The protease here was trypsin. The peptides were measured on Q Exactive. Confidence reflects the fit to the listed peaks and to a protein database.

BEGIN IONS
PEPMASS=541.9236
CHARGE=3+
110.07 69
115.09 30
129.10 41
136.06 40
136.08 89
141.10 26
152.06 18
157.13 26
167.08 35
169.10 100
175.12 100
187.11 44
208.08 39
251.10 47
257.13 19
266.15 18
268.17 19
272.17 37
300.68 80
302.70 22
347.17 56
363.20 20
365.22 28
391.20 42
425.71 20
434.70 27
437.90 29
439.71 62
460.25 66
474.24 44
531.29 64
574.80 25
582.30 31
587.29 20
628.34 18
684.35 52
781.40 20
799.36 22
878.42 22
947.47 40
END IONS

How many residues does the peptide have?
Residues: 15.

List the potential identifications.
DVPPAVPS(+79.97)PPSHSTR
ID confidence: 0.99

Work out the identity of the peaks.
imm(H) 110.07
y1 175.12
a2 187.11
internal PPA 266.15
internal PAV 268.17
y3 363.20
internal VPPA 365.22
y7²⁺ 391.20
y8-H3PO4²⁺ 425.71
y9-H3PO4²⁺ 474.24
b12-H3PO4²⁺ 582.30
y5 587.29
y6 684.35
y7 781.40
y9-H3PO4 947.47

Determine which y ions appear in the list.
y1, y3, y5, y6 and y7.

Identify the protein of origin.
RNA polymerase II holoenzyme cyclin-like subunit (NCU11252, A7UW89), residues 38 to 52.